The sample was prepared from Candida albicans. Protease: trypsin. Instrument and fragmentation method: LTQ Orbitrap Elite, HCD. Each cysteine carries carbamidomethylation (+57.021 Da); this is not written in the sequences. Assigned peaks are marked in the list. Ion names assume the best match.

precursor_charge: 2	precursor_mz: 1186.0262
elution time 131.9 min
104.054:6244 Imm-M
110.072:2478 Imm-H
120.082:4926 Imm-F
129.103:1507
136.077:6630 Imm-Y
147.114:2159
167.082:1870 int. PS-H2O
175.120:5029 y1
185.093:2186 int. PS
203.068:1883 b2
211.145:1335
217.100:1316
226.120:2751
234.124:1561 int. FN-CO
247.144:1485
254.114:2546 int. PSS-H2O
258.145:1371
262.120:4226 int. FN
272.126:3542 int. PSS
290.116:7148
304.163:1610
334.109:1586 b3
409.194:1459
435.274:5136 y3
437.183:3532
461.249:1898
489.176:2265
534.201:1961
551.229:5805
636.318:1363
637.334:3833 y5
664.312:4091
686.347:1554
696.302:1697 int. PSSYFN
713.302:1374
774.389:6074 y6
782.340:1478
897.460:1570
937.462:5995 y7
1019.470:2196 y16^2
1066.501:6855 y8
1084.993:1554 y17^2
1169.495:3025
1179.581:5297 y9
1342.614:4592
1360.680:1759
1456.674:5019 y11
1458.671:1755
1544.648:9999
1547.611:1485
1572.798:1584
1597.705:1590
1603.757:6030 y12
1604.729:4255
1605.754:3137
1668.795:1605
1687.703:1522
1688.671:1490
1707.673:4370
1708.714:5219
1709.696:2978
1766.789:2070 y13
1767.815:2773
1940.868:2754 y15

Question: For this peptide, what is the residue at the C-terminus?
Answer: Arginine, R.

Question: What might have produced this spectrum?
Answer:
  SDMPSSYFNYIEYHSDFIR - high

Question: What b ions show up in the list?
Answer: b2 and b3.